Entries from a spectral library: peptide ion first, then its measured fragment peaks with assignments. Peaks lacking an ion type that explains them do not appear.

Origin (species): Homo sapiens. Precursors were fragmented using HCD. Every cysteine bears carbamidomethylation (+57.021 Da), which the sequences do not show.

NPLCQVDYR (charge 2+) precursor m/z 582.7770
picco 840.37: 100 (y6+), picco 338.18: 95 (y2+), picco 953.45: 37 (y7+), picco 680.34: 33 (y5+), picco 525.76: 28 (y8++), picco 552.28: 27 (y4+), picco 308.16: 22 (b3-NH3+), picco 325.19: 19 (b3+), picco 453.21: 16 (y3+), picco 212.10: 14 (b2+)
picco 175.12: 11 (y1+), picco 183.15: 10 (internal-PL-CO), picco 663.31: 9 (y5-NH3+), picco 307.18: 9 (b3-H2O+), picco 195.08: 8 (b2-NH3+), picco 713.33: 8 (internal-PLCQVD), picco 184.11: 8 (a2+), picco 823.34: 7 (y6-NH3+), picco 662.33: 7 (y5-H2O+), picco 211.14: 6 (internal-PL)
picco 503.19: 5 (internal-CQVD)
Assignment confidence: almost certain

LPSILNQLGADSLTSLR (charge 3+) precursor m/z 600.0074
picco 919.48: 100 (y9+), picco 476.28: 72 (y4+), picco 766.45: 54 (b7+), picco 242.15: 43 (internal-QL), picco 676.40: 42 (y6+), picco 791.43: 42 (y7+), picco 589.37: 30 (y5+), picco 411.26: 21 (b4+), picco 214.15: 20 (internal-QL-CO), picco 862.46: 20 (y8+)
picco 901.48: 19 (y9-H2O+), picco 173.13: 18 (internal-SI-CO), picco 201.12: 16 (internal-SI), picco 375.24: 15 (y3+), picco 175.12: 14 (y1+), picco 638.39: 12 (b6+), picco 524.34: 12 (b5+), picco 298.18: 11 (b3+), picco 1032.56: 9 (y10+), picco 936.55: 9 (b9+)
Assignment confidence: almost certain

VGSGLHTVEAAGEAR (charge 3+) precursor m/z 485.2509
picco 677.84: 100 (y14++), picco 903.45: 77 (y9+), picco 668.83: 54 (y14-H2O++), picco 703.34: 53 (y7+), picco 802.40: 48 (y8+), picco 574.29: 44 (y6+), picco 432.22: 42 (y4+), picco 246.16: 39 (y2+), picco 503.26: 33 (y5+), picco 520.76: 29 (y10++)
picco 649.33: 27 (y13++), picco 175.12: 26 (y1+), picco 511.75: 26 (y10-H2O++), picco 157.10: 21 (b2+), picco 1040.51: 21 (y10+), picco 452.22: 21 (y14+++), picco 145.06: 16 (internal-GS), picco 640.82: 15 (y13-NH3++), picco 556.28: 13 (y6-H2O+), picco 634.33: 12 (b7-H2O+)
picco 239.11: 12 (internal-HT)
Assignment confidence: almost certain

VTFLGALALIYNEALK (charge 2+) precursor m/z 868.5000
picco 120.08: 100 (imm. F), picco 1275.72: 65 (y12+), picco 330.18: 62 (b3-H2O+), picco 1034.58: 61 (y9+), picco 850.47: 53 (y7+), picco 136.08: 46 (imm. Y), picco 963.56: 46 (y8+), picco 737.38: 35 (y6+), picco 1147.66: 31 (y10+), picco 201.12: 29 (b2+)
picco 242.15: 23 (internal-LGA), picco 1218.70: 14 (y11+), picco 348.19: 12 (b3+), picco 1535.86: 12 (y14+), picco 461.28: 11 (b4+), picco 589.34: 11 (b6+), picco 183.11: 10 (b2-H2O+), picco 147.11: 10 (y1+), picco 173.13: 10 (a2+), picco 315.13: 10 (internal-NEA)
Assignment confidence: almost certain

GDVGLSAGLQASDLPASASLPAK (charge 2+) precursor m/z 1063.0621
picco 841.48: 100 (y9+), picco 315.20: 85 (y3+), picco 1227.66: 79 (y13+), picco 1156.62: 71 (y12+), picco 1525.82: 66 (y16+), picco 1355.72: 55 (y14+), picco 1596.88: 35 (y17+), picco 1683.89: 29 (y18+), picco 954.57: 28 (y10+), picco 515.32: 26 (y5+)
picco 329.14: 25 (b4+), picco 673.39: 22 (y7+), picco 442.23: 20 (b5+), picco 1338.69: 20 (y14-NH3+), picco 1069.59: 20 (y11+), picco 770.41: 17 (b9+), picco 1469.80: 17 (y15+ M+1), picco 1468.80: 16 (y15+), picco 582.29: 16 (b7-H2O+), picco 201.12: 15 (y2-NH3+)
picco 414.24: 15 (a5+), picco 586.36: 15 (y6+), picco 529.26: 15 (b6+), picco 329.18: 14 (internal-GLSA), picco 1266.64: 13 (b14-H2O+), picco 657.32: 13 (b8+), picco 969.50: 13 (b11+), picco 272.16: 9 (internal-LSA), picco 428.29: 9 (y4+), picco 752.40: 9 (b9-H2O+)
picco 639.31: 9 (b8-H2O+), picco 600.30: 9 (b7+)
Assignment confidence: almost certain